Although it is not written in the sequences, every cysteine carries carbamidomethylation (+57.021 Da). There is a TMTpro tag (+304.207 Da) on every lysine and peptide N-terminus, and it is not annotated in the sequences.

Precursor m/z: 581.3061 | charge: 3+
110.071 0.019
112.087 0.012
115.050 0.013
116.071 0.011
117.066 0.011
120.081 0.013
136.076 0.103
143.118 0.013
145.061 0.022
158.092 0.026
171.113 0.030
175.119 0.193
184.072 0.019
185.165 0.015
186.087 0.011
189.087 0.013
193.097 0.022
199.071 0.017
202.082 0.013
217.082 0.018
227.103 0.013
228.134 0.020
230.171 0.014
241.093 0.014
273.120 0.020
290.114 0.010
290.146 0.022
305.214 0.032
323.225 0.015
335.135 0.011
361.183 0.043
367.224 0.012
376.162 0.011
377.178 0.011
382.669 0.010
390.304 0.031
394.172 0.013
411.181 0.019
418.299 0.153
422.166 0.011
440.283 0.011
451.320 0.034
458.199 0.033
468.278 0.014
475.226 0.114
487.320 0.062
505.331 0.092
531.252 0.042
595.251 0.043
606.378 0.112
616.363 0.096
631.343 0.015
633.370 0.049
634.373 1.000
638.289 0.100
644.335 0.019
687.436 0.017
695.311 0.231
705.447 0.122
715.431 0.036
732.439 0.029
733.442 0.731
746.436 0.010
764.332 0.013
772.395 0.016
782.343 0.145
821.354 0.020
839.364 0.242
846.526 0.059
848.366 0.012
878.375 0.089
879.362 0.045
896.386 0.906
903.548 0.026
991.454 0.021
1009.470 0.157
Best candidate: ISEVLGGSGYNADR
Estimated confidence: firm, 99%
PTMs: only the fixed ones; Chemical formula: C68[13C]7H121N19[15N]2O26; Theoretical neutral mass: 1740.8967 Da; Precursor mass error: -0.1 ppm; Intensity explained: 91%; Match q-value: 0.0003; Precursor neutral mass: 1740.896 Da
Identified fragments: 112.087 -> imm(R-NH3), 115.050 -> internal GG, 117.066 -> internal GS-CO, 136.076 -> imm(Y), 143.118 -> internal LG-CO, 145.061 -> internal GS, 158.092 -> y1-NH3, 171.113 -> internal LG, 175.119 -> y1, 184.072 -> internal GGS-H2O, 186.087 -> internal NA, 189.087 -> internal SE-CO, 199.071 -> internal SE-H2O, 202.082 -> internal GGS, 217.082 -> internal SE, 228.134 -> internal LGG, 273.120 -> y2-NH3, 290.146 -> y2, 305.214 -> tag ion, 335.135 -> internal GYN, 361.183 -> y3, 382.669 -> y7-H2O^2+, 390.304 -> a1, 411.181 -> y8-H2O^2+, 418.299 -> b1, 422.166 -> internal SGYN, 458.199 -> y4-NH3, 475.226 -> y4, 487.320 -> b2-H2O, 505.331 -> b2, 606.378 -> a3, 616.363 -> b3-H2O, 634.373 -> b3, 638.289 -> y5, 695.311 -> y6, 705.447 -> a4, 715.431 -> b4-H2O, 733.442 -> b4, 764.332 -> y7-H2O, 782.343 -> y7, 821.354 -> y8-H2O, 839.364 -> y8, 846.526 -> b5, 878.375 -> y9-H2O, 879.362 -> y9-NH3, 896.386 -> y9, 903.548 -> b6, 991.454 -> y10-H2O, 1009.470 -> y10

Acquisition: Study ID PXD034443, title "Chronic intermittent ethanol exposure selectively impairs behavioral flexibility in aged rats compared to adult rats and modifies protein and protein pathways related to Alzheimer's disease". The sample was taken from Rattus norvegicus. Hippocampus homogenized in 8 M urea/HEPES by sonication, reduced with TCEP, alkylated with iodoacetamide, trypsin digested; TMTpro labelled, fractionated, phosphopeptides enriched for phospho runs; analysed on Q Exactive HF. Sample conditions: material: hippocampus; time: young adult (8 weeks old at start); tmt mix: ethanol gavage and water gavage rats; fraction: 4. Peptides were generated by digestion with trypsin. Measurements were performed with Q Exactive HF as the instrument.